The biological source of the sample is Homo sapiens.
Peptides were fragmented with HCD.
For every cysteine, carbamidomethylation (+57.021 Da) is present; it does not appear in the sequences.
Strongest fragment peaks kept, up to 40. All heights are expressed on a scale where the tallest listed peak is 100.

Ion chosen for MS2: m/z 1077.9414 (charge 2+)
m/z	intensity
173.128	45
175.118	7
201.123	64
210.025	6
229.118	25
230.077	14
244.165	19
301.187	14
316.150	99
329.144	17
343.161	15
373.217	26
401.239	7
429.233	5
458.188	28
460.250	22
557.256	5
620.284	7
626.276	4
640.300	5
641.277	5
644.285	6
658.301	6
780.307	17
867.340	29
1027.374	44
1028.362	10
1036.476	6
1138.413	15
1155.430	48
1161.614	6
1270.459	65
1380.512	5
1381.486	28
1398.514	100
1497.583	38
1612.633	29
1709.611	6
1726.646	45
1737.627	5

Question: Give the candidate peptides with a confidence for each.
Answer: SIDINDVQDQCSCCSPTR
Conf.: secure, 99%
Next best: none

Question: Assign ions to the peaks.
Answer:
  175.118 y1
  373.217 y3
  460.250 y4
  620.284 y5
  780.307 y6
  867.340 y7
  1027.374 y8
  1155.430 y9
  1270.459 y10
  1398.514 y11
  1497.583 y12
  1726.646 y14
  201.123 b2
  316.150 b3
  429.233 b4
  658.301 b6
  1138.413 y9-NH3
  1380.512 y11-H2O
  1381.486 y11-NH3
  1709.611 y14-NH3
  641.277 b6-NH3
  173.128 a2
  401.239 a4
  229.118 internal-ID
  230.077 internal-ND
  329.144 internal-NDV
  343.161 internal-DIN
  458.188 internal-DIND

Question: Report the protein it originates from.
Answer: von Willebrand factor (VWF, P04275), residues 2761 to 2778.

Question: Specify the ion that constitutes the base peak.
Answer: The signal at m/z 1398.514 is annotated y11: the last 11 residues (QDQCSCCSPTR), charge 1+.

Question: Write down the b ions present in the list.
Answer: b2, b3, b4 and b6.

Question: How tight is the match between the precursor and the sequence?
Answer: The deviation from the calculated m/z of 1077.9461 is -4.3 ppm.